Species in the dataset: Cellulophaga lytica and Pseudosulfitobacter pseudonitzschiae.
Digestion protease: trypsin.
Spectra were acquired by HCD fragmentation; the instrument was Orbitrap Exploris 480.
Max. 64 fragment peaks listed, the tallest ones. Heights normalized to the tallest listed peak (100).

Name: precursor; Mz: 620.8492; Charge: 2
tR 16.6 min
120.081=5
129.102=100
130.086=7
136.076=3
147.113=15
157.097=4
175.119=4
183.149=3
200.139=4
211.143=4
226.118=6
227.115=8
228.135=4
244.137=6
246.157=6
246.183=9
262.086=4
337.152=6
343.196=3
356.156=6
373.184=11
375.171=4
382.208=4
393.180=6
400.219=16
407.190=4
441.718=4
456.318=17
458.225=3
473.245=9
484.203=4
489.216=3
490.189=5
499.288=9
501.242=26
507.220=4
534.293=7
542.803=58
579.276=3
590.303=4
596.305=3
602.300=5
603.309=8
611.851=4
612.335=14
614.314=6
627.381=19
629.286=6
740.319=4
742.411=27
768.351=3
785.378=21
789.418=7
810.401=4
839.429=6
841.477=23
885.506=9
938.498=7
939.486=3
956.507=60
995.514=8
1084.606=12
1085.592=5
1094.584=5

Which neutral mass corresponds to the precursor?
Evaluating 2 × (m/z − 1.00728) gives 1239.684 Da.

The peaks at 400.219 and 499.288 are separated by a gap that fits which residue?
The spacing comes out at 99.069. That corresponds to valine (V), residue mass 99.068.

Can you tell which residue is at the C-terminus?
Lysine (K)

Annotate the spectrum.
129.102 is a_2 | 130.086 is y_1-NH3 | 147.113 is y_1 | 157.097 is b_2 | 183.149 is internal PL-CO | 211.143 is internal PL | 246.183 is y_2 | 343.196 is internal VKD | 382.208 is b_4-H2O | 400.219 is b_4 | 441.718 is b_9++ | 456.318 is y_4 | 458.225 is internal KDVD | 499.288 is b_5 | 534.293 is y_10-NH3++ | 542.803 is y_10++ | 596.305 is b_6-H2O | 612.335 is precursor-NH3++ | 614.314 is b_6 | 627.381 is y_6 | 742.411 is y_7 | 768.351 is b_8-NH3 | 785.378 is b_8 | 841.477 is y_8 | 938.498 is y_9-H2O | 939.486 is y_9-NH3 | 956.507 is y_9 | 995.514 is b_10 | 1084.606 is y_10 | 1094.584 is b_11

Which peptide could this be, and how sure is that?
- GVKDVDGNPLVK (high)

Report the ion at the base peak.
The peak at m/z 129.102 is assigned to a_2, which represents the first 2 residues (GV), charge 1+, minus CO.

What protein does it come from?
ThiJ/PfpI domain-containing protein (Celly_2840, F0RBK7, Cellulophaga lytica), residues 184 to 195.

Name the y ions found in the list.
y1, y2, y4, y6, y7, y8, y9 and y10.